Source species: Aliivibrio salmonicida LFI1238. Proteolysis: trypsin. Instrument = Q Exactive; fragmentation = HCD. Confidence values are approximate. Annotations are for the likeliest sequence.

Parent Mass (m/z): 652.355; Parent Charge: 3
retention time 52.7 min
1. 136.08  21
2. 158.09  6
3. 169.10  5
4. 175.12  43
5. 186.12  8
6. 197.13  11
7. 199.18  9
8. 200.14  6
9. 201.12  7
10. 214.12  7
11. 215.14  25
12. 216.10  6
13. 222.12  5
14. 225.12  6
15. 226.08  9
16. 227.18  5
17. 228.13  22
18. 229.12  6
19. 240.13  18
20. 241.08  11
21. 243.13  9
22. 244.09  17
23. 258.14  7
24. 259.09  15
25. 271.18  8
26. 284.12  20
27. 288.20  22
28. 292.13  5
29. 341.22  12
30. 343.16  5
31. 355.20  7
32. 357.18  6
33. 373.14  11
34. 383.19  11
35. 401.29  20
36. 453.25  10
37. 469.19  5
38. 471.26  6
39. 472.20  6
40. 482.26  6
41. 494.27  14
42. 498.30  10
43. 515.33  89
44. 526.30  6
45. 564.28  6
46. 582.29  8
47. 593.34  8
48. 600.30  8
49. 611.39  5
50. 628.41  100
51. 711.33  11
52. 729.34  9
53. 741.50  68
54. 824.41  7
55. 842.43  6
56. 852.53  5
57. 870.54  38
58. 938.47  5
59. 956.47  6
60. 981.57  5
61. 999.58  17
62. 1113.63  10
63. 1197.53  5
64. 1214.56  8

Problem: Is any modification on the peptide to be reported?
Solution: Negative.

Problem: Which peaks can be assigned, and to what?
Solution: y1 +R = 175.12, y2 +L = 288.20, y3 +L = 401.29, y4 +N = 515.33, y5 +L = 628.41, y6 +L = 741.50, y7 +E = 870.54, y8 +E = 999.58, y9 +N = 1113.63, b2 +EK = 258.14, b4 +NV = 471.26, b5 +E = 600.30, b6 +E = 729.34, b7 +L = 842.43, b8 +N = 956.47, b10 +EE = 1214.56, y1-17 = 158.09, y2-17 = 271.18, y4-17 = 498.30, y5-17 = 611.39, y7-18 = 852.53, y8-18 = 981.57, b2-18 = 240.13, b4-18 = 453.25, b5-18 = 582.29, b6-18 = 711.33, b7-18 = 824.41, b10-17 = 1197.53, internal NV-28 = 186.12, internal LL-28 = 199.18, internal LN-28 = 200.14, internal VE-28 = 201.12, internal NV = 214.12, internal EL-28 = 215.14, internal NE-28 = 216.10, internal EL-18 = 225.12, internal NE-18 = 226.08, internal LL = 227.18, internal LN = 228.13, internal VE = 229.12, internal EE-18 = 241.08, internal EL = 243.13, internal NE = 244.09, internal EE = 259.09, internal LLN = 341.22, internal NVE = 343.16, internal ELN = 357.18, internal NEE = 373.14, internal NVEE = 472.20

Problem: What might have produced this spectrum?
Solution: {"EKNVEELNEELLNLLR": "99%"}

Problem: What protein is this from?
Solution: Large ribosomal subunit protein uL29 (rpmC, B6EPT3), residues 8 to 23.

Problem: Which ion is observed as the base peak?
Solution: Peak at m/z 628.41, assigned y5: the last 5 residues (LNLLR), charge 1+.

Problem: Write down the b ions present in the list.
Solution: b2, b4, b5, b6, b7, b8 and b10.